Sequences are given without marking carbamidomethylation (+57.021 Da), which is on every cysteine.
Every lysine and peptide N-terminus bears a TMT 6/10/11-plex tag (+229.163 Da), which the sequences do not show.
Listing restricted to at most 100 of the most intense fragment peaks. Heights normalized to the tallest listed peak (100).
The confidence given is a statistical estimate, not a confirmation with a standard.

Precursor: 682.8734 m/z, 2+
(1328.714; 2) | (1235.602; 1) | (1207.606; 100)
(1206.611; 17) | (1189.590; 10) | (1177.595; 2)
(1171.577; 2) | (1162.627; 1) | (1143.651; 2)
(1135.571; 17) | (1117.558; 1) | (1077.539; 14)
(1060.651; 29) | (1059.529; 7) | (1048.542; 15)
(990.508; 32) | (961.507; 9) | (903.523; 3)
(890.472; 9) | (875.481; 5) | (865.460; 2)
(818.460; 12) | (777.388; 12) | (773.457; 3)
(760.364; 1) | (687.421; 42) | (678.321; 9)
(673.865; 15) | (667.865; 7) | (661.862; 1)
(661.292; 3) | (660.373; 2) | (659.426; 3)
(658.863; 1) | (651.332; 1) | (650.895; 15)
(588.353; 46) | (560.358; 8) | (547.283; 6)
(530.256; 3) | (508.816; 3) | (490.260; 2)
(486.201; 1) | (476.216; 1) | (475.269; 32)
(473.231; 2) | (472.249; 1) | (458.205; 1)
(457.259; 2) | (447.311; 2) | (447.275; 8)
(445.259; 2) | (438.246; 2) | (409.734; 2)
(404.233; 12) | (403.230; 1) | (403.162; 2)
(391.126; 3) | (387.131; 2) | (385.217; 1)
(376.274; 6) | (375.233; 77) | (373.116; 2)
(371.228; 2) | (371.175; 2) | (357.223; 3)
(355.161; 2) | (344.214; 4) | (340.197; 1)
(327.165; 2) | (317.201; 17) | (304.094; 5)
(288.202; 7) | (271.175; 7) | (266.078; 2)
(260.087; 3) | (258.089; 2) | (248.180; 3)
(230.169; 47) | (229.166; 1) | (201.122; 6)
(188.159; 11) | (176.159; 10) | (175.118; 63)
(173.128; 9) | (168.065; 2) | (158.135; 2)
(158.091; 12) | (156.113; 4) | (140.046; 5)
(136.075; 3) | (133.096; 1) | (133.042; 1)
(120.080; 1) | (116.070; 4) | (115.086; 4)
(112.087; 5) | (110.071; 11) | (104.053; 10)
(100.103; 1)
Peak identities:
104.053 imm(M)
112.087 imm(R-NH3)
158.091 y1-NH3
173.128 internal SI-CO
175.118 y1
201.122 internal SI
230.169 cleaved tag
260.087 internal GDS
271.175 y2-NH3
288.202 y2
304.094 internal MGD
317.201 b1
357.223 y3-H2O
371.228 internal SAIV
375.233 y3
391.126 internal MGDS
403.162 internal VMGD
404.233 b2
447.275 a3
457.259 b3-H2O
472.249 y4-H2O
473.231 y4-NH3
475.269 b3
490.260 y4
530.256 y5-NH3
547.283 y5
560.358 a4
588.353 b4
659.426 a5
661.292 y6-NH3
673.865 p-H2O²⁺
678.321 y6
687.421 b5
760.364 y7-NH3
777.388 y7
818.460 b6
875.481 b7
890.472 y8
961.507 y9
990.508 b8
1048.542 y10
1059.529 b9-H2O
1077.539 b9
Top candidate: SSAIVMGDSIR
Confidence: confident, 99%
Elemental formula: C54[13C]4H102N15[15N]O19S
Theoretical neutral mass: 1363.7332 Da
Error: -0.7 ppm
Share of listed intensity explained: 64%
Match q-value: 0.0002
From protein: 5'-nucleotidase (NEMVEDRAFT_v1g243427, A7S7S9)
Observed mass: 1363.732 Da

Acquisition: In terms of species, the sample is from Nematostella vectensis. Conditions of this sample: material: decellularized mesoglea (extracellular matrix). enzyme=trypsin. Instrument: Q Exactive.